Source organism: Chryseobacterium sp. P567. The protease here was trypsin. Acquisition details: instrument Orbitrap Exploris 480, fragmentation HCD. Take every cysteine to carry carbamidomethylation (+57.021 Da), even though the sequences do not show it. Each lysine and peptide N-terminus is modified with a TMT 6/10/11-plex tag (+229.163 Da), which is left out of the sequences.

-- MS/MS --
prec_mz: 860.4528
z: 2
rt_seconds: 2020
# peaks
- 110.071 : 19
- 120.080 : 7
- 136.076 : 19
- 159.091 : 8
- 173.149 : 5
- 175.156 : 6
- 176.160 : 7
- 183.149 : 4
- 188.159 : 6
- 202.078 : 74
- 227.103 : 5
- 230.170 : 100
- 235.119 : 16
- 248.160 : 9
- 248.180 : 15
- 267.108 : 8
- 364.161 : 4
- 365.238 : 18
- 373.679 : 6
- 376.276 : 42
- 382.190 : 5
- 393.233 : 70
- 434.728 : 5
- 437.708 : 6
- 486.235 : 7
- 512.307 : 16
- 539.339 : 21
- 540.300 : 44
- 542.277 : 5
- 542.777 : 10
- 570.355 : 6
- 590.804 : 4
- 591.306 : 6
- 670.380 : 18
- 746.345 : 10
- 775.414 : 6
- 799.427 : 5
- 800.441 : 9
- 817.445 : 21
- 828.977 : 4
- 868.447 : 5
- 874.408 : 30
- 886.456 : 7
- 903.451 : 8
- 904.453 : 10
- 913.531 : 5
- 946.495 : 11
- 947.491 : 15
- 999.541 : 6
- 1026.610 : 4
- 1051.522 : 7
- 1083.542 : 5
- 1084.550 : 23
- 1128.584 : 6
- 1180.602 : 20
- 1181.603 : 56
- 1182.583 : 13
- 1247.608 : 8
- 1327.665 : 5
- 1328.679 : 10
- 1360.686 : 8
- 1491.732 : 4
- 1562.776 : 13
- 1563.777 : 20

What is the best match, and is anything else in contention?
YFPHEFMYK
Assignment confidence: near certain

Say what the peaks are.
376.28 = y1+, 539.34 = y2+, 670.38 = y3+, 817.45 = y4+, 946.50 = y5+, 1083.54 = y6+, 542.28 = y6++, 1180.60 = y7+, 590.80 = y7++, 1327.67 = y8+, 393.23 = b1+, 540.30 = b2+, 903.45 = b5+, 365.24 = a1+, 512.31 = a2+, 364.16 = internal-PHE, 110.07 = immonium H, 120.08 = immonium F, 136.08 = immonium Y, 230.17 = tag ion, 591.31 = y7++ isotope

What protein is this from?
Deoxyhypusine synthase (EU348_06370, A0A411DKD4, Chryseobacterium indologenes), residues 144 to 152; it is shared, with other genes numbering 1.

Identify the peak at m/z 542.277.
You are looking at y6++ at m/z 542.277, which corresponds to the last 6 residues (HEFMYK), charge 2+.

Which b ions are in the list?
b1, b2 and b5.

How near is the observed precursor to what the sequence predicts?
With a calculated m/z of 860.4521, the error comes to +0.8 ppm.